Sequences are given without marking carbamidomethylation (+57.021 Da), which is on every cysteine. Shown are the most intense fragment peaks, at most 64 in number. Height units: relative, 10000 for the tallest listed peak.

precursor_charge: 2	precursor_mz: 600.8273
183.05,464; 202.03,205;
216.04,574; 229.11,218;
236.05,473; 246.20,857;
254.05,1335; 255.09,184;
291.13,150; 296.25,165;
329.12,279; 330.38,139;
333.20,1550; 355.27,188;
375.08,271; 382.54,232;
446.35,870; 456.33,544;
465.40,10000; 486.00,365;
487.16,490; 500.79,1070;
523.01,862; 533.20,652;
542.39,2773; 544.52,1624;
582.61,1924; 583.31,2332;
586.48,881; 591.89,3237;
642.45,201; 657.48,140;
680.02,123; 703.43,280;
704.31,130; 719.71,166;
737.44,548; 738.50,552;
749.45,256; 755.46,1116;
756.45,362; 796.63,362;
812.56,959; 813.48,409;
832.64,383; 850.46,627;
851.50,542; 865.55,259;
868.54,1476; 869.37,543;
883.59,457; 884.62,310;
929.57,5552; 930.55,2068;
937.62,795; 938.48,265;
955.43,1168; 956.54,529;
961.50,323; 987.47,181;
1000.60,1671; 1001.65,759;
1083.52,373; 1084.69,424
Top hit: (ac)-ASAPESGLLSKV (0.55); anything else (0.45)
Observed mass: 1199.640 Da
Explained peaks:
  465.40 y9^2
  929.57 y9
  591.89 precursor-H2O^2
  542.39 y5-NH3 or b11^2
  930.55 y9 iso1
  1000.60 y10
  544.52 y11^2
  333.20 y3
  868.54 b9
  254.05 b3-H2O
  955.43 b10
  755.46 b8
  500.79 y10^2
  446.35 y4
  246.20 y2
  937.62 b10-H2O
  1001.65 y10 iso1
  850.46 b9-H2O
  737.44 b8-H2O
  869.37 b9 iso1
  956.54 b10 iso1
  183.05 b2-H2O
  832.64 y8
  1083.52 b11
  756.45 b8 iso1
  703.43 y7
  938.48 b10-H2O iso1
  229.11 y2-NH3
  642.45 b7
  704.31 y7 iso1

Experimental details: Organism of origin: Homo sapiens. Peptides were generated by digestion with trypsin. MS2 resolution: low (0.5 m/z tolerance).